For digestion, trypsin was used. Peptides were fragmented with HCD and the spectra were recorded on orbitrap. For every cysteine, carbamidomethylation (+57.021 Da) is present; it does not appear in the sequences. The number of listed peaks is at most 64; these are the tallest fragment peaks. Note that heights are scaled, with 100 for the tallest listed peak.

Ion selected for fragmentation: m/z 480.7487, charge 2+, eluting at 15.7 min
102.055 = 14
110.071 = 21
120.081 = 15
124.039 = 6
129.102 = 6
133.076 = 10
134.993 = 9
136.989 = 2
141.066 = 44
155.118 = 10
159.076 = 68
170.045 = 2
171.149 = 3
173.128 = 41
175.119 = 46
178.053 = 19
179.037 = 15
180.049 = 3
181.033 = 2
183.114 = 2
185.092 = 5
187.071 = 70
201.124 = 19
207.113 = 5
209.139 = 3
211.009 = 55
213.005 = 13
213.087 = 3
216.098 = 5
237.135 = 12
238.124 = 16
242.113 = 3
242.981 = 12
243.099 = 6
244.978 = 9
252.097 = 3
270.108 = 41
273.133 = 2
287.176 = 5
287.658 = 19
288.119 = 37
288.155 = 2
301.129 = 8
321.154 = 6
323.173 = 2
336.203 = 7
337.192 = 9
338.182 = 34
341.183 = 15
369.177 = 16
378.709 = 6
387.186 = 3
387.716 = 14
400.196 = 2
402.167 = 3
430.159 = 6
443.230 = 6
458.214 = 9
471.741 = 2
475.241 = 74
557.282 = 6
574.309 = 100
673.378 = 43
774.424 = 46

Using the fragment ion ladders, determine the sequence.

Precursor: m/z 480.7487; charge: 2+; neutral mass: 959.483 Da.

y series read C-terminus first; origin at water plus a proton (19.018):
y1 175.119: +156.101 = R
y2 338.182: +163.063 = Y
y3 475.241: +137.059 = H
y4 574.309: +99.068 = V
y5 673.378: +99.069 = V
y6 774.424: +101.046 = T
From the last y ion up to MH+: 186.07 = a gap, perhaps W, or A + D, or E + G

From the N-terminus, the b series, with one proton (1.007) as its origin:
b? 187.071: +186.064 = a gap, perhaps W, or A + D, or E + G
b? 288.119: +101.048 = T
b? 387.186: +99.067 = V

Putting the steps together: {186.064}TVVHYR. This is not a full sequence.

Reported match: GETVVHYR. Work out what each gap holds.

The gap of 186.064 is GE, calculated 186.064.
The peptide's calculated mass is 959.482 Da.

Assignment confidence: 99%
Peak labels: 102.055 imm E, 110.071 imm H, 159.076 a2, 173.128 int(TV-CO), 175.119 y1, 183.114 int(TV-H2O), 187.071 b2, 201.124 int(TV), 209.139 int(VH-CO), 237.135 int(VH), 270.108 b3-H2O, 273.133 int(HY-CO), 287.658 y4^2, 288.119 b3, 301.129 int(HY), 321.154 y2-NH3, 336.203 int(VVH), 337.192 y5^2, 338.182 y2, 369.177 b4-H2O, 378.709 y6-H2O^2, 387.186 b4, 387.716 y6^2, 400.196 int(VHY), 443.230 y7-H2O^2, 458.214 y3-NH3, 471.741 parent-H2O^2, 475.241 y3, 557.282 y4-NH3, 574.309 y4, 673.378 y5, 774.424 y6